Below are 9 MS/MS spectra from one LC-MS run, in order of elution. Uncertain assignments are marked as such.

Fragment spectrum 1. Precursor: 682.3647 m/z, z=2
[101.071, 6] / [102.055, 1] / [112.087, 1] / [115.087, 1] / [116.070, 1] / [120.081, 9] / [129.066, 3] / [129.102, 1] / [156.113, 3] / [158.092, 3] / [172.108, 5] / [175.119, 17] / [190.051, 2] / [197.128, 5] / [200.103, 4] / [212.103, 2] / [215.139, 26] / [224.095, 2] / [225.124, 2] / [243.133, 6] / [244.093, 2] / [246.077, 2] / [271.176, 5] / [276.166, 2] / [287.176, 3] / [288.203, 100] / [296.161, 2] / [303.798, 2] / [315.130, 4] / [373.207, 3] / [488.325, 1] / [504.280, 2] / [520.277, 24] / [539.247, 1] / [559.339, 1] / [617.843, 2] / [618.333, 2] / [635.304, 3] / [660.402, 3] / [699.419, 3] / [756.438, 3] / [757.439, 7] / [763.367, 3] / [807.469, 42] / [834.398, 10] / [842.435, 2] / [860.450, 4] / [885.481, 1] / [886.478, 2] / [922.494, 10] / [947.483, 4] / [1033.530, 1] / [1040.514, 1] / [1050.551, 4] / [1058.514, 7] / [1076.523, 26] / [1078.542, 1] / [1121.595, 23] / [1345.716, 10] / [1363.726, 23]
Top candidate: EIAQDFK(+28.03)TDLR 0.90
Precursor neutral mass: 1362.715 Da
Identified fragments:
101.071: imm Q
102.055: a1
112.087: imm R-NH3
120.081: imm F
158.092: y1-NH3
172.108: internal AQ-CO
175.119: y1
200.103: internal AQ
215.139: a2
225.124: b2-H2O
243.133: b2
244.093: internal QD
271.176: y2-NH3
288.203: y2
296.161: b3-H2O
315.130: internal AQD
373.207: internal K(+28.03)TD
504.280: y4
520.277: internal DFK(+28.03)T
539.247: b5-H2O
617.843: y10^2+
660.402: y5
807.469: y6
842.435: b7-H2O
860.450: b7
922.494: y7
1033.530: y8-NH3
1050.551: y8
1058.514: b9-H2O
1076.523: b9
1121.595: y9
1363.726: parent

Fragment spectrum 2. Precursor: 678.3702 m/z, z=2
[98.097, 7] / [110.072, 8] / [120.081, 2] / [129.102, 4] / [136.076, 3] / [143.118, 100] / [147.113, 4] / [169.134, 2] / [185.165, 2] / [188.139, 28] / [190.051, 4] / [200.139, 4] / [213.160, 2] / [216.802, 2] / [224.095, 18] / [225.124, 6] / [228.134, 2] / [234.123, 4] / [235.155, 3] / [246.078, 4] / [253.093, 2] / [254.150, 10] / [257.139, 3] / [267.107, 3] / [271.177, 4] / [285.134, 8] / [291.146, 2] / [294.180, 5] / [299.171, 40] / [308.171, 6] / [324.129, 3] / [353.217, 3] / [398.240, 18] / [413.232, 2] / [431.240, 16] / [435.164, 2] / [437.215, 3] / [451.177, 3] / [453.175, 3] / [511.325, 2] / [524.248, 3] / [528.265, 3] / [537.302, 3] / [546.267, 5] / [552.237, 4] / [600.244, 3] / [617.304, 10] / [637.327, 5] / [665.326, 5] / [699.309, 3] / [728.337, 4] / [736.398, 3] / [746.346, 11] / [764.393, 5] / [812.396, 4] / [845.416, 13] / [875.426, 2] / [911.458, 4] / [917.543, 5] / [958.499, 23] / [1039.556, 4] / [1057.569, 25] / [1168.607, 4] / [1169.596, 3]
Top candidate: (+57.02)-IQVLVEADHFK 0.70
Precursor neutral mass: 1354.726 Da
Identified fragments:
110.072: imm H
120.081: imm F
129.102: y1-H2O
143.118: a1
147.113: y1
185.165: internal VL-CO
200.139: internal QV-CO
213.160: internal VL
228.134: internal QV
253.093: internal DH
257.139: internal HF-CO
271.177: a2
285.134: internal HF
294.180: y2
299.171: b2
324.129: internal ADH
398.240: b3
413.232: y3-H2O
431.240: y3
453.175: internal EADH
511.325: b4
546.267: y4
617.304: y5
728.337: y6-H2O
746.346: y6
845.416: y7
958.499: y8
1039.556: y9-H2O
1057.569: y9
1168.607: y10-NH3

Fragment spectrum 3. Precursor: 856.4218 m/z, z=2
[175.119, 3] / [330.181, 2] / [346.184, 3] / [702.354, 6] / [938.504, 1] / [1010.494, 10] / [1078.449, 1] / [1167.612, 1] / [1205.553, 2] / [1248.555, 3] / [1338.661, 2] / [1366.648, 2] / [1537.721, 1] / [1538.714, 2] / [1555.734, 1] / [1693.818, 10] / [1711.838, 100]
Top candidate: FSLVGIAGQDLNEGNR + a sodium ion in place of a proton (+21.982 Da) (site open) 0.40
Precursor neutral mass: 1710.829 Da
Identified fragments:
175.119: y1
330.181: b3-H2O
346.184: y3
702.354: y6
1010.494: b10
1078.449: y10-NH3
1248.555: y12-NH3
1537.721: b15
1538.714: b15 M+1
1711.838: parent

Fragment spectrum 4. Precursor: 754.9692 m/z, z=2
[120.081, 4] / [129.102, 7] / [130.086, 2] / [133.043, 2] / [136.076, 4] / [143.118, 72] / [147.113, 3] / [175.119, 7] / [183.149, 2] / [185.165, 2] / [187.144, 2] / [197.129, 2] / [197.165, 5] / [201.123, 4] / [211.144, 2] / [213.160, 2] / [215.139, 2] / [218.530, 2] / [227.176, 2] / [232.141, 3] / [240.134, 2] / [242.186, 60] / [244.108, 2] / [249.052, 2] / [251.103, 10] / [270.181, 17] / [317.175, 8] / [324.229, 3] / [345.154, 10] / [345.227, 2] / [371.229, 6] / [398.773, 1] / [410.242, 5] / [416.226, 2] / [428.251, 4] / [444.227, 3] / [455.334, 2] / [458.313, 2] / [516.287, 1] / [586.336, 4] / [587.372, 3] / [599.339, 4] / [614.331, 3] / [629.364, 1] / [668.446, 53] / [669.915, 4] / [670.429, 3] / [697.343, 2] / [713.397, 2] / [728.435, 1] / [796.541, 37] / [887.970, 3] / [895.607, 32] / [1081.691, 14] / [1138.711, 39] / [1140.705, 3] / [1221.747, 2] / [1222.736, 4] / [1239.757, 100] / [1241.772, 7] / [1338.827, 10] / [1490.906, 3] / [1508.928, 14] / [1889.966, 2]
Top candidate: (+57.02)-LVTGWVKPIIIGR 0.85
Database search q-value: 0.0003; From protein: Isocitrate dehydrogenase [NADP] cytoplasmic (Idh1, O88844); Precursor neutral mass: 1507.924 Da
Identified fragments:
143.118: a1
175.119: y1
183.149: internal PI-CO
201.123: internal VT
211.144: internal PI
227.176: internal II
232.141: y2
242.186: a2
244.108: internal GW
270.181: b2
324.229: internal PII
345.154: internal TGW
345.227: y3
371.229: b3
398.773: y7^2+
410.242: b4-H2O
428.251: b4
444.227: internal VTGW
458.313: y4
586.336: a5
614.331: b5
668.446: y6
669.915: y12^2+
713.397: b6
796.541: y7
895.607: y8
1081.691: y9
1138.711: y10
1221.747: y11-H2O
1222.736: y11-NH3
1239.757: y11
1338.827: y12
1508.928: parent

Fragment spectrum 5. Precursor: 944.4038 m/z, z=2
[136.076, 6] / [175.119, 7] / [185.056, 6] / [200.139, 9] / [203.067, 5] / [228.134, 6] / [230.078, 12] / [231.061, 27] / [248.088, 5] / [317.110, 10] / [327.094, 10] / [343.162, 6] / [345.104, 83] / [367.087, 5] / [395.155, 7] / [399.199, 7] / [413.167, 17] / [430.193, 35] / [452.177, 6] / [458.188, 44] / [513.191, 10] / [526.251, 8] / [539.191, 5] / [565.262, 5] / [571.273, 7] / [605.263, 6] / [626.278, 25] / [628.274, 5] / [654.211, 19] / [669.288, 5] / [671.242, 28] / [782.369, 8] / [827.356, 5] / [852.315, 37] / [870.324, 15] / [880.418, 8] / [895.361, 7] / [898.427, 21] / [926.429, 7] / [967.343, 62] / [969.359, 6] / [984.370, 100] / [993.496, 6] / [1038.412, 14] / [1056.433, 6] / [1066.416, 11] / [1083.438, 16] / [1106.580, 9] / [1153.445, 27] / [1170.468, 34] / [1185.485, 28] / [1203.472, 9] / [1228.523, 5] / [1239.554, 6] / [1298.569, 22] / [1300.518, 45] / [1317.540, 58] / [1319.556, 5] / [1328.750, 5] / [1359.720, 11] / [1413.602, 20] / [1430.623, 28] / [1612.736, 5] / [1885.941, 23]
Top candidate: DDNIIFSVPTDQC(+57.02)IDN with a sodium ion in place of a proton (+21.982 Da) (unlocalised) 0.90
From protein: Neutrophil gelatinase-associated lipocalin (Lcn2, P11672); Precursor neutral mass: 1886.793 Da
Identified fragments:
200.139: internal NI-CO
203.067: a2
228.134: internal NI
230.078: internal DN
231.061: b2
317.110: a3
327.094: b3-H2O
343.162: internal DNI
345.104: b3
430.193: a4
458.188: b4
539.191: internal QC(+57.02)ID(+21.98)
571.273: b5
654.211: y5-NH3
671.242: y5
967.343: y8-NH3
984.370: y8
1066.416: y9-NH3
1083.438: y9
1153.445: y10-NH3
1170.468: y10
1300.518: y11-NH3
1317.540: y11
1413.602: y12-NH3
1430.623: y12

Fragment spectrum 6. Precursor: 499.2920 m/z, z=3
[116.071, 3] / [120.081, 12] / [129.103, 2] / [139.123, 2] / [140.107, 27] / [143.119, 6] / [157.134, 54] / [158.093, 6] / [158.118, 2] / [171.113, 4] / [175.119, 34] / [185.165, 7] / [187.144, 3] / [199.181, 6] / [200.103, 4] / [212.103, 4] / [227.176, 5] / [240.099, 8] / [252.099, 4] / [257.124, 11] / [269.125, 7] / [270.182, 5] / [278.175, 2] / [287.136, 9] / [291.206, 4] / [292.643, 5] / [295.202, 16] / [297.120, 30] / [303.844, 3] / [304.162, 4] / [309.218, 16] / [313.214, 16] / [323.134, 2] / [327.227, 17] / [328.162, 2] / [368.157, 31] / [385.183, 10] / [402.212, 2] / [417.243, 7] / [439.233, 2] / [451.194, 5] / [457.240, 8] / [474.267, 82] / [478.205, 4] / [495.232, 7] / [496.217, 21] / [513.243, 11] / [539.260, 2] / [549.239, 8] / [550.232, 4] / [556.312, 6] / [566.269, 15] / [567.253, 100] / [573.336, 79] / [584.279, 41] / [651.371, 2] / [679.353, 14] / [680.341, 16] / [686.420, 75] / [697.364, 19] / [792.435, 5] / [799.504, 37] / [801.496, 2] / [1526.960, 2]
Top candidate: (+57.02)-QAGAQALILVGLER 0.35
Precursor neutral mass: 1494.854 Da
Identified fragments:
143.119: internal GL-CO
158.093: a1
171.113: internal GL
175.119: y1
199.181: internal LI-CO
200.103: internal AQ
227.176: internal LI
240.099: b2-NH3
257.124: b2
270.182: internal LVG
287.136: y2-NH3
297.120: b3-NH3
304.162: y2
328.162: internal AGAQ
368.157: b4-NH3
385.183: b4
417.243: y3
457.240: y4-NH3
474.267: y4
495.232: b5-H2O
496.217: b5-NH3
513.243: b5
556.312: y5-NH3
566.269: b6-H2O
567.253: b6-NH3
573.336: y5
584.279: b6
679.353: b7-H2O
680.341: b7-NH3
686.420: y6
697.364: b7
792.435: b8-H2O
799.504: y7

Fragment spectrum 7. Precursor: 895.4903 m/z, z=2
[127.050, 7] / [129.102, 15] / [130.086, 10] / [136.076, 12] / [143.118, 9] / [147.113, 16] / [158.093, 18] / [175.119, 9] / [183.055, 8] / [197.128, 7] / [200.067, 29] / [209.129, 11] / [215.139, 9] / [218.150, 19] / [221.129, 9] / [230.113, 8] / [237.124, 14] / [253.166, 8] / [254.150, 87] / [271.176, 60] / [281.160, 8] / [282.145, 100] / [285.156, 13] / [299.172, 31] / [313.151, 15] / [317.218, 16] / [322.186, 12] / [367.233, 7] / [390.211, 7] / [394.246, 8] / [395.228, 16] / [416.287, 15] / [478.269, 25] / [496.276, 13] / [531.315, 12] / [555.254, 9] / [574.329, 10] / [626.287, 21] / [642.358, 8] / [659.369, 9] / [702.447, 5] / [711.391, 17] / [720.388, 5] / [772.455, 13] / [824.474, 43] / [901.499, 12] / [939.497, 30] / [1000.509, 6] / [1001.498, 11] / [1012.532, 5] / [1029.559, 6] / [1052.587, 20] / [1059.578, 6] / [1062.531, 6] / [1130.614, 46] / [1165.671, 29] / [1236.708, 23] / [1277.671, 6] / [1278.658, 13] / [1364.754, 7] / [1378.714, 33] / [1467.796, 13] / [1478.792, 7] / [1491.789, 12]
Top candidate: unknown
Precursor neutral mass: 1788.966 Da

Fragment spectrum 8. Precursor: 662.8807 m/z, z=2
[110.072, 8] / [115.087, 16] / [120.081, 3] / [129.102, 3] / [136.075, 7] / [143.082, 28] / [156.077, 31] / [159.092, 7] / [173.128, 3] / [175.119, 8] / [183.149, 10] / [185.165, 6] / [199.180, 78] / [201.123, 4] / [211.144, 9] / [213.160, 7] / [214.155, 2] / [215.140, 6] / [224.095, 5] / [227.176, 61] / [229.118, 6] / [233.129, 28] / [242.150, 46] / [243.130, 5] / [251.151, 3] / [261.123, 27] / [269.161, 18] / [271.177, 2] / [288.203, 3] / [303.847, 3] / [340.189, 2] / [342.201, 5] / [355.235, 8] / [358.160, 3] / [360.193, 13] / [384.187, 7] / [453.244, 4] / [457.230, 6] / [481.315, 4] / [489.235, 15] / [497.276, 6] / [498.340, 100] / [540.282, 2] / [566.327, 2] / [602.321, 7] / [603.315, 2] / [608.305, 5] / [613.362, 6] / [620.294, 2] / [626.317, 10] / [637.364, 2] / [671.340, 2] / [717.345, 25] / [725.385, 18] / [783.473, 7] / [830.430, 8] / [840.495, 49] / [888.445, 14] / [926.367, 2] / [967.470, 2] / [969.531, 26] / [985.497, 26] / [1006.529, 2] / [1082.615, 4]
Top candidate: LILPYVELDLH 0.99
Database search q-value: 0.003; From protein: Isocitrate dehydrogenase [NADP] cytoplasmic (Idh1, O88844); Precursor neutral mass: 1323.747 Da
Identified fragments:
110.072: imm H
136.075: imm Y
156.077: y1
199.180: a2
227.176: b2
251.151: y2-H2O
269.161: y2
342.201: internal VEL
358.160: internal ELD
360.193: internal PYV
384.187: y3
457.230: internal VELD
489.235: internal PYVE
497.276: y4
602.321: internal PYVEL
608.305: y5-H2O
626.317: y5
717.345: internal PYVELD
725.385: y6
888.445: y7
985.497: y8

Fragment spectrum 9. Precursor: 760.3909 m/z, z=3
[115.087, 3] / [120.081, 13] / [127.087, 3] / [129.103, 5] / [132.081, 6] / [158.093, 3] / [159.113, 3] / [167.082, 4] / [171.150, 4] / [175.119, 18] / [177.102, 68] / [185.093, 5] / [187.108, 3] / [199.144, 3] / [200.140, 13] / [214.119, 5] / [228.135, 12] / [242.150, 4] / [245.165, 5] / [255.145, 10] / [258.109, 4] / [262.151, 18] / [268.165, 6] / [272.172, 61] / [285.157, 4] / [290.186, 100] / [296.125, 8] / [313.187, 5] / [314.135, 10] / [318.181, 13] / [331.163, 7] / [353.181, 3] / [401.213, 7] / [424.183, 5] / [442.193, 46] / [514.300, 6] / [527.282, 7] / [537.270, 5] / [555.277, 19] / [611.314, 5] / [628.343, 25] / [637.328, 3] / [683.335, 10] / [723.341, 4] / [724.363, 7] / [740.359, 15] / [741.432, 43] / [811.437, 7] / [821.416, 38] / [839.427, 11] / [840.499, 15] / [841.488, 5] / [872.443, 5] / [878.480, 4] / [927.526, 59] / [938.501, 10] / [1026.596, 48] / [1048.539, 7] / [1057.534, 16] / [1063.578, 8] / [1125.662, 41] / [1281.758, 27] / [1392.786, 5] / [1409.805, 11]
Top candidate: (+57.02)-GLDGSLQTAAFLNLPSLFDSR 0.40
Precursor neutral mass: 2278.151 Da
Identified fragments:
120.081: imm F
158.093: y1-NH3
175.119: y1
200.140: a2
228.135: b2
262.151: y2
637.328: y5
724.363: y6
821.416: y7
1048.539: y9

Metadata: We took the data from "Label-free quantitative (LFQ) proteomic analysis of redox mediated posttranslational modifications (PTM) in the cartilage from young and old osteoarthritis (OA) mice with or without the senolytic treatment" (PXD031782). The analysed material came from Mus musculus. Sample conditions: strain: C57BL/6; material: knee joint cartilage; health: osteoarthritis (anterior cruciate ligament transection). For digestion, trypsin was used. The mass spectrometer used for acquisition was Q Exactive HF.